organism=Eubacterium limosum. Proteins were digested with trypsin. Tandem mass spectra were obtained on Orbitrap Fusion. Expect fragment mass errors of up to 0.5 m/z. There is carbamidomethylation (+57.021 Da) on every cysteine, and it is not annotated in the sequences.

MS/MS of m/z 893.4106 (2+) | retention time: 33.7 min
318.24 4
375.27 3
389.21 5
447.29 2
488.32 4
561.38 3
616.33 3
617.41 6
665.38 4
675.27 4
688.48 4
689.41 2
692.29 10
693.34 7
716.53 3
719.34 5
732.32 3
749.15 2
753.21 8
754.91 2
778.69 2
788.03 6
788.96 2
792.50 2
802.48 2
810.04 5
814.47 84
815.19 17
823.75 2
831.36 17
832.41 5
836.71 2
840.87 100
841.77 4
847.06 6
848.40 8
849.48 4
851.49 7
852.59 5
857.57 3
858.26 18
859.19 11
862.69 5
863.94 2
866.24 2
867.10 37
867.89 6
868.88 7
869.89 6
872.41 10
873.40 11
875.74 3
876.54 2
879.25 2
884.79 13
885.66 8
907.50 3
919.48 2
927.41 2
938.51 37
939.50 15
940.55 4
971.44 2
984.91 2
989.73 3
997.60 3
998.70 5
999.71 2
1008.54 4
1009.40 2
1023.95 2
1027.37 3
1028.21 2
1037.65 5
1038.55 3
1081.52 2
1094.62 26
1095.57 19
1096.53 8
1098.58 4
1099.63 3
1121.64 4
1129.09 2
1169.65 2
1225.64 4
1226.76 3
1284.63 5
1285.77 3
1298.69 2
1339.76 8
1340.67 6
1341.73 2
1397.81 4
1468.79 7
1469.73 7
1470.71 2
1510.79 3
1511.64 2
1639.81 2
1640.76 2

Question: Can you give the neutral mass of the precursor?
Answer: 1784.807 Da, the result of (m/z minus 1.00728) times 2.

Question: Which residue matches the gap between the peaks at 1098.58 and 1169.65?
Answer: The residue mass of alanine (A) is 71.04, which matches the gap of 71.07.

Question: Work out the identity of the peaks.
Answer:
| m/z | ion |
|---|---|
| 375.27 | y3 |
| 488.32 | y4 |
| 617.41 | y5 |
| 688.48 | y6 |
| 851.49 | y7 |
| 938.51 | y8 |
| 1037.65 | y9 |
| 1094.62 | y10 |
| 1225.64 | y11 |
| 1339.76 | y12 |
| 1468.79 | y13 |
| 318.24 | b2 |
| 447.29 | b3 |
| 561.38 | b4 |
| 692.29 | b5 |
| 848.40 | b7 |
| 1098.58 | b9 |
| 1169.65 | b10 |
| 1298.69 | b11 |
| 1510.79 | b13 |
| 1639.81 | b14 |
| 675.27 | b5-17 |
| 732.32 | b6-17 |
| 831.36 | b7-17 |
| 1081.52 | b9-17 |
| 689.41 | y6 isotope |
| 832.41 | b7-17 isotope |
| 849.48 | b7 isotope |
| 852.59 | y7 isotope |
| 939.50 | y8 isotope |
| 1038.55 | y9 isotope |
| 1095.57 | y10 isotope |
| 1099.63 | b9 isotope |
| 1226.76 | y11 isotope |
| 1340.67 | y12 isotope |
| 1469.73 | y13 isotope |
| 1511.64 | b13 isotope |
| 1640.76 | b14 isotope |

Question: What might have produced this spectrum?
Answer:
- MWENMGVSYAELVEK 0.99

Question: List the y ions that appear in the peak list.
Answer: y3, y4, y5, y6, y7, y8, y9, y10, y11, y12 and y13.

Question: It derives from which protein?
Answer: D-alanine--D-alanine ligase (ddl, A0A6N2Z8H5), residues 484 to 498.

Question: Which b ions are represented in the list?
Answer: b2, b3, b4, b5, b7, b9, b10, b11, b13 and b14.